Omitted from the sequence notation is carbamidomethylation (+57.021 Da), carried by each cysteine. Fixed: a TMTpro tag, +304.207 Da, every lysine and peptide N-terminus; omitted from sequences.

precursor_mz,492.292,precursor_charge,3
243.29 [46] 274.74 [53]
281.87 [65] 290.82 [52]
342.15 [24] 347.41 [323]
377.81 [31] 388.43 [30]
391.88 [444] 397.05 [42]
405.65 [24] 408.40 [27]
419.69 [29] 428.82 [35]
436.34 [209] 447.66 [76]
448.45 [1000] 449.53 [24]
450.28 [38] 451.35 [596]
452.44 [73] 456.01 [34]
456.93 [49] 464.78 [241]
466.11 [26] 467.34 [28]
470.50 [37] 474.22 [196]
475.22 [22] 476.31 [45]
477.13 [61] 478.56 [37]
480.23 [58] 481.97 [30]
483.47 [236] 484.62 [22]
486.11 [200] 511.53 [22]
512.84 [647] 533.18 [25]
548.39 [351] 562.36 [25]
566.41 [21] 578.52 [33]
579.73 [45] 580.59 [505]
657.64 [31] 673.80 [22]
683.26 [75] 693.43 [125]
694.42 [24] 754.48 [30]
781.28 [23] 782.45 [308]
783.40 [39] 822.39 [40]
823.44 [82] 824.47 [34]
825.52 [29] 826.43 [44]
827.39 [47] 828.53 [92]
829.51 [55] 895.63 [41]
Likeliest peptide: ACFVLEK
Reliability: favoured
Close rivals: FAQMLEK (outside chance)
More than one sequence is compatible with the scan.
Precursor neutral mass: 1473.854 Da
Annotated peaks (best match):
| m/z | ion |
|---|---|
| 347.41 | y3^2 |
| 391.88 | b4^2 |
| 448.45 | b5^2 |
| 451.35 | y1 |
| 452.44 | y1 iso1 |
| 512.84 | b6^2 |
| 562.36 | y2-H2O |
| 693.43 | y3 |
| 694.42 | y3 iso1 |
| 782.45 | b4 |
| 783.40 | b4 iso1 |

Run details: Organism: Homo sapiens. Conditions of this sample: material: cultured cells; health: pancreatic ductal adenocarcinoma (KRAS mutant); extract: total peptides (global proteome); multiplexed conditions: SCH772984 1 uM vs vehicle (DMSO), 1 h and 24 h; fraction: 15. enzyme=trypsin. For these measurements the instrument was Orbitrap Fusion Lumos and fragmentation was done by CID. MS2 resolution: low (0.5 m/z tolerance).